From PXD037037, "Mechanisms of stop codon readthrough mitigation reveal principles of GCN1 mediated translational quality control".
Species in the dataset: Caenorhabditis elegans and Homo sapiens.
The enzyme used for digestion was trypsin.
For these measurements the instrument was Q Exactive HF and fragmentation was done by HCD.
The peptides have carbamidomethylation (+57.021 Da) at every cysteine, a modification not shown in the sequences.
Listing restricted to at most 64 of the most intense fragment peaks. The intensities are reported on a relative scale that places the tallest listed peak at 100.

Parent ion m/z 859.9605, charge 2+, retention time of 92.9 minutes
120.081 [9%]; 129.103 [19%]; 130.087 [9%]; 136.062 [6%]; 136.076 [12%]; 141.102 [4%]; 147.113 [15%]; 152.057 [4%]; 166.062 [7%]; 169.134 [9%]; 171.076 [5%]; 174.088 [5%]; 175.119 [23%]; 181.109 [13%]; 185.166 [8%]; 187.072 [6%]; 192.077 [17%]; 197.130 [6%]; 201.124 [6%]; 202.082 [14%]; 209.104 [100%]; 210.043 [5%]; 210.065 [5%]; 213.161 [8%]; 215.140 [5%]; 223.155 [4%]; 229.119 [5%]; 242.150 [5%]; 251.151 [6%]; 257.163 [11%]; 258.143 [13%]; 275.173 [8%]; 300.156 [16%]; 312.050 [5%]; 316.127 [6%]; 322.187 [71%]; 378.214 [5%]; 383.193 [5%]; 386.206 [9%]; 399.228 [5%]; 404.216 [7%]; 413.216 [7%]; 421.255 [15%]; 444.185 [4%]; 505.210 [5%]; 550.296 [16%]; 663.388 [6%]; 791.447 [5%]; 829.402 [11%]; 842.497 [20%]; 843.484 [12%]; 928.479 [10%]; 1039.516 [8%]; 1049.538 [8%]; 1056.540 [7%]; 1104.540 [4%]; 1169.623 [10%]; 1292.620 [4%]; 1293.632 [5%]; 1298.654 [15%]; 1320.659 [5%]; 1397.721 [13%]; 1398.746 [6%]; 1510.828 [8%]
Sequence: AHLVEIQVN(-17.03)GGTIEQK, likely, 70%
Measured neutral mass: 1717.906 Da
Marked peaks:
129.103  y1-H2O
130.087  y1-NH3
147.113  y1
181.109  a2
185.166  int. LV-CO
197.130  int. TI-H2O
201.124  int. VE-CO
209.104  b2
213.161  int. LV
215.140  int. TI
223.155  int. HL-CO
229.119  int. VE
242.150  int. IQ
251.151  int. HL
257.163  y2-H2O
258.143  y2-NH3
275.173  y2
322.187  b3
386.206  y3-H2O
404.216  y3
421.255  b4
550.296  b5
663.388  b6
791.447  b7
829.402  y8
928.479  y9
1039.516  y10-NH3
1056.540  y10
1169.623  y11
1298.654  y12
1397.721  y13
1510.828  y14